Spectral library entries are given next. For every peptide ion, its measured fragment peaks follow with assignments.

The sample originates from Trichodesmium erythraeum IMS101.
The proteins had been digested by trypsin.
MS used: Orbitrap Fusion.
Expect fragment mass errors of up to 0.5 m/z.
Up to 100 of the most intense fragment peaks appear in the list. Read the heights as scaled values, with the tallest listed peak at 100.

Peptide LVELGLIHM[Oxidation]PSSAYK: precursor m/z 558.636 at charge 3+
128.99 : 24 / 130.13 : 18 / 136.06 : 33 [immonium Y] / 146.99 : 24 [y1+] / 157.07 : 11
175.05 : 11 / 185.13 : 100 [a2+] / 186.08 : 16 / 187.13 : 17 / 197.10 : 11
199.01 : 13 / 201.09 : 27 / 213.09 : 28 [b2+] / 214.95 : 16 / 225.06 : 14
227.07 : 18 / 228.99 : 19 / 230.04 : 11 / 251.02 : 11 / 272.12 : 12
284.05 : 10 / 285.08 : 13 / 289.01 : 17 / 300.07 : 15 / 310.11 : 15 [y2+]
311.07 : 9 / 342.11 : 13 [b3+] / 356.08 : 11 / 363.08 : 13 / 367.18 : 12
381.14 : 10 [y3+] / 385.15 : 13 / 395.18 : 9 / 398.09 : 11 / 399.23 : 11
413.21 : 17 / 419.15 : 18 / 435.10 : 10 / 437.07 : 11 / 439.34 : 14
469.19 : 20 / 476.15 : 14 / 478.13 : 10 / 512.19 : 14 [b5+] / 514.15 : 11
525.01 : 14 / 538.23 : 9 / 545.22 : 17 / 546.10 : 11 / 578.20 : 12
578.72 : 13 / 579.22 : 12 / 586.28 : 13 / 610.22 : 13 [y11++] / 630.22 : 10
631.39 : 11 / 632.24 : 35 / 633.29 : 15 / 634.28 : 15 / 635.22 : 14
645.25 : 13 / 651.21 : 10 / 652.20 : 58 [y6+] / 653.21 : 29 [y6+ 13C] / 658.36 : 27
662.23 : 10 / 663.22 : 14 / 673.24 : 13 / 690.25 : 20 / 690.75 : 22
699.21 : 19 / 700.17 : 12 / 701.22 : 36 / 702.25 : 16 / 735.33 : 27
736.31 : 12 / 745.18 : 11 / 750.32 : 26 / 760.35 : 12 / 781.28 : 14
799.30 : 22 [y7+] / 810.33 : 13 / 814.27 : 12 / 861.48 : 9 / 864.32 : 11
872.32 : 33 / 873.37 : 34 / 874.33 : 14 / 875.31 : 11 / 902.36 : 12
929.34 : 33 / 930.29 : 17 / 936.29 : 15 [y8+] / 937.29 : 19 / 992.42 : 11
1031.47 : 33 / 1032.48 : 18 / 1049.38 : 9 [y9+] / 1155.52 : 11 / 1156.49 : 9
Conf.: 99%

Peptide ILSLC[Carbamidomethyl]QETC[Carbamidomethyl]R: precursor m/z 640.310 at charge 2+
133.07 : 6 / 135.97 : 7 / 169.10 : 14 / 173.10 : 12 / 175.08 : 7 [y1+]
193.01 : 6 / 199.11 : 38 [a2+] / 201.04 : 9 / 227.08 : 20 [b2+] / 228.07 : 5
229.04 : 9 / 233.09 : 25 / 272.03 : 5 / 274.11 : 6 / 288.94 : 6
296.13 : 13 [b3-H2O+] / 310.20 : 8 / 314.20 : 18 [b3+] / 335.16 : 9 [y2+] / 361.11 : 6
383.20 : 6 / 400.95 : 10 / 418.11 : 11 [y3-H2O+ or y6-H2O++] / 418.58 : 6 / 419.03 : 13
419.58 : 7 / 422.11 : 7 / 427.60 : 6 / 429.02 : 8 / 429.41 : 9
431.58 : 6 / 436.12 : 21 [y3+] / 439.14 : 7 / 444.15 : 8 / 454.20 : 5
472.11 : 6 / 473.18 : 9 / 475.07 : 6 / 479.58 : 9 / 490.18 : 7
490.89 : 10 / 495.55 : 6 / 504.29 : 6 / 508.44 : 8 / 510.10 : 7
511.13 : 10 / 511.69 : 6 / 523.04 : 6 / 524.31 : 10 / 528.08 : 10
529.00 : 7 / 542.05 : 6 / 544.10 : 5 / 548.20 : 10 [y4-NH3+] / 557.31 : 8
565.09 : 18 [y4+] / 566.20 : 7 [y4+ 13C] / 573.69 : 10 / 595.67 : 8 / 598.28 : 6
599.47 : 8 / 602.94 : 7 / 603.98 : 5 / 605.16 : 8 / 607.17 : 6
609.75 : 14 / 610.42 : 6 / 610.99 : 11 / 614.16 : 7 / 618.37 : 5
619.11 : 7 / 619.80 : 9 / 625.52 : 6 / 667.81 : 6 / 676.14 : 8 [y5-NH3+]
677.35 : 6 / 693.18 : 38 [y5+] / 694.23 : 8 [y5+ 13C] / 708.22 : 13 / 717.28 : 6
800.23 : 5 / 807.25 : 9 / 836.38 : 8 / 837.34 : 5 / 853.20 : 75 [y6+]
853.55 : 6 / 854.23 : 23 / 855.35 : 10 / 924.28 : 8 / 966.25 : 22 [y7+]
967.38 : 6 [y7+ 13C] / 1021.36 : 56 / 1023.37 : 7 / 1035.38 : 9 [y8-H2O+] / 1036.37 : 6
1053.37 : 100 [y8+] / 1054.31 : 42 [y8+ 13C] / 1055.23 : 6 / 1166.49 : 11 [y9+] / 1167.48 : 8 [y9+ 13C]
Conf.: 99%